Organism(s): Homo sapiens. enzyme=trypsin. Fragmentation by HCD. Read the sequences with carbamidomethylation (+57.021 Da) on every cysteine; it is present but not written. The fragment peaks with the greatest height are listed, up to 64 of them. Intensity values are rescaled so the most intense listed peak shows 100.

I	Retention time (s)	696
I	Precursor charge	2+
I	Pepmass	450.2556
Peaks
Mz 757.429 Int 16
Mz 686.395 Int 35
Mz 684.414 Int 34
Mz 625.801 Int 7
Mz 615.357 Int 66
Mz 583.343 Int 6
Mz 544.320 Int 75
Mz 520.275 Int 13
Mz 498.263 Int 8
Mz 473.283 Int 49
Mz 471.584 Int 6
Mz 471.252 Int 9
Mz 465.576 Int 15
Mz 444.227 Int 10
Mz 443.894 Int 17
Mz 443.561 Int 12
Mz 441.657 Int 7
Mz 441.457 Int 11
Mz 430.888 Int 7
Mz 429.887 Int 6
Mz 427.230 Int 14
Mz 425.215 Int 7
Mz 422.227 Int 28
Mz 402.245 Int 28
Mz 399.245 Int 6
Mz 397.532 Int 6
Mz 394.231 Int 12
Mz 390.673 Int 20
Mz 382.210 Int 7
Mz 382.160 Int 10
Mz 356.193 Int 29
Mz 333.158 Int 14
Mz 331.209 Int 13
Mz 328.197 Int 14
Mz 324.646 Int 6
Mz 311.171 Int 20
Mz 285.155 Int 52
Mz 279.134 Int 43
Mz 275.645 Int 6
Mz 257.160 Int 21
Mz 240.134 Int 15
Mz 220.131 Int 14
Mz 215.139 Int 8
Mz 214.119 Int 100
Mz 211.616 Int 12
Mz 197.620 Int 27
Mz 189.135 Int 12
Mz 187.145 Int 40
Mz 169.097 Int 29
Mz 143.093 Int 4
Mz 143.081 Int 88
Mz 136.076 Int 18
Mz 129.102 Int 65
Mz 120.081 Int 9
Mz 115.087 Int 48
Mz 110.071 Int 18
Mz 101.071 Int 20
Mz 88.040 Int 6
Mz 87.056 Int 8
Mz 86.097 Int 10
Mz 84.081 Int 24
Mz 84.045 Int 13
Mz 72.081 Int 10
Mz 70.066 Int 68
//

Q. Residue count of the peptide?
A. The peptide is 11 residues long.

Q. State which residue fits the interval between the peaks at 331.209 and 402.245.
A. The residue matching the gap of 71.036 is alanine (A), residue mass 71.037.

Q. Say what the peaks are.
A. 189.135 is y1, 331.209 is y3, 402.245 is y4, 473.283 is y5, 544.320 is y6, 615.357 is y7, 686.395 is y8, 757.429 is y9, 143.081 is b2, 214.119 is b3, 285.155 is b4, 356.193 is b5, 427.230 is b6, 498.263 is b7, 115.087 is a2, 257.160 is a4, 328.197 is a5

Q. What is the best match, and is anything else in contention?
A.
* AAAAAAAAAAR[Methyl] (confidence 0.99)